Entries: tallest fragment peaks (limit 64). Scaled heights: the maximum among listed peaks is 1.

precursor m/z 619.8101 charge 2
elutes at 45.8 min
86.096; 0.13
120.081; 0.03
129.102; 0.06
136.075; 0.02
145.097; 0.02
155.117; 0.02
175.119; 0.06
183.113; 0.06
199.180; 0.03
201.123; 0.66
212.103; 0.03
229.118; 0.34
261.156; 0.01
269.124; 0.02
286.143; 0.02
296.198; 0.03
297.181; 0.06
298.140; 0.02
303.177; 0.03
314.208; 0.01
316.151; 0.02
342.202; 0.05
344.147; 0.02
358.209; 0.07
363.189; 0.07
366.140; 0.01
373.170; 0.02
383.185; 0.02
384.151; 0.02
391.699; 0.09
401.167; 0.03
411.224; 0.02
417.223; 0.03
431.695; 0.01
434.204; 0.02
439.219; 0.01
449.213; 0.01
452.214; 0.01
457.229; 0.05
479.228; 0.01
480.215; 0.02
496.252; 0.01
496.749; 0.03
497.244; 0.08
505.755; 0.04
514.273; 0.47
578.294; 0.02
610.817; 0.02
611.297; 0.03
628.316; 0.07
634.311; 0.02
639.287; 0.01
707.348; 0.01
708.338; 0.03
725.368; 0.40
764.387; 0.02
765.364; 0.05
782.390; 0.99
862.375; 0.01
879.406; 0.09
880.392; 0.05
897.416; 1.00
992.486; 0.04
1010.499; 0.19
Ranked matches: {"N[+0.9840]LIDGPNPNQR": "confident, 98%"}
PTMs: deamidation on N1; Elemental formula: C51H83N17O19; Theoretical neutral mass: 1237.6051 Da; Error: +0.4 ppm; Protein: Translocase of chloroplast 34 (TOC34, Q41009); Position in protein: 255-265; Species: Pisum sativum; Precursor neutral mass: 1237.606 Da
Explained peaks: 86.096 is Imm-L/I | 175.119 is y1 | 201.123 is a2 | 212.103 is int. PN | 229.118 is b2 | 269.124 is int. GPN | 303.177 is y2 | 314.208 is a3 | 342.202 is b3 | 363.189 is y6²⁺ | 383.185 is y7-NH3²⁺ | 384.151 is int. DGPN | 391.699 is y7²⁺ | 417.223 is y3 | 439.219 is b4-H2O | 449.213 is y8²⁺ | 457.229 is b4 | 496.749 is y9-H2O²⁺ | 497.244 is y4-NH3 | 505.755 is y9²⁺ | 514.273 is y4 | 628.316 is y5 | 708.338 is y6-NH3 | 725.368 is y6 | 765.364 is y7-NH3 | 782.390 is y7 | 879.406 is y8-H2O | 880.392 is y8-NH3 | 897.416 is y8 | 992.486 is y9-H2O | 1010.499 is y9

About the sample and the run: The sample was prepared from Lathyrus oleraceus. Digestion protease: trypsin. Analysis was carried out on Orbitrap Eclipse.